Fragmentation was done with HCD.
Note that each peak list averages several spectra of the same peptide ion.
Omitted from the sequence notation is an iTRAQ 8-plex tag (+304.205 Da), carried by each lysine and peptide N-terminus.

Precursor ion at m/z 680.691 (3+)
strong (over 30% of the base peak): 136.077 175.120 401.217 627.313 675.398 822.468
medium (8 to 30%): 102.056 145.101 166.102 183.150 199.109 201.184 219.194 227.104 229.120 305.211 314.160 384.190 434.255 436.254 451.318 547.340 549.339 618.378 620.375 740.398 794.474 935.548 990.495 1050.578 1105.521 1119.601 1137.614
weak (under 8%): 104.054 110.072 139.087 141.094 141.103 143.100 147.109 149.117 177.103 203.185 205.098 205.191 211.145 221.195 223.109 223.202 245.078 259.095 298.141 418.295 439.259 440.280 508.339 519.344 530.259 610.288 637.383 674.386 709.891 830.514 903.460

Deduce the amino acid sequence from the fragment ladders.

The precursor m/z of 680.691 at charge 3+ translates to a neutral mass of 2039.051 Da.

Series: y; read from: C-terminus; start: water plus a proton (19.018):
y1 175.120: +156.102 = R
y3 401.217: +226.097 = a gap that may be E + P (this step gives no order)
y4 530.259: +129.042 = E
y5 627.313: +97.054 = P
y6 740.398: +113.085 = L/I
y7 903.460: +163.062 = Y
y8 990.495: +87.035 = S
y9 1105.521: +115.026 = D
The gap from the last y ion to the whole peptide (MH+) is 934.54, which corresponds to an unassigned stretch

The b ladder begins at 1.007 (a proton) and is read from the N-terminus:
b1 434.255: +433.248 = E with the terminal +304.21
b2 547.340: +113.085 = L/I
b3 618.378: +71.038 = A
b4 675.398: +57.020 = G
b5 822.468: +147.070 = F
b6 935.548: +113.080 = L/I
b7 1050.578: +115.030 = D
b8 1137.614: +87.036 = S

Partial sequence: ELAGFLDSYLPE{226.097}R. L is written for L/I.

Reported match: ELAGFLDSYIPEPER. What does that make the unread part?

PE accounts for the 226.097 gap (calc. 226.095).
Whole peptide: calculated 2039.052 Da, measured 2039.051.

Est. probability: 0.99
Assignments:
mz,ion
102.056,immonium E
136.077,immonium Y
175.120,y1
177.103,int. GF-CO
183.150,int. IP-CO
199.109,int. PE-CO
205.098,int. GF
211.145,int. IP
227.104,int. PE
229.120,int. LD
305.211,cleaved tag
314.160,y5^2
384.190,y3-NH3
401.217,y3
434.255,b1
519.344,a2
530.259,y4
547.340,b2
610.288,y5-NH3
618.378,b3
627.313,y5
675.398,b4
740.398,y6
794.474,a5
822.468,b5
903.460,y7
935.548,b6
990.495,y8
1050.578,b7
1105.521,y9
1119.601,b8-H2O
1137.614,b8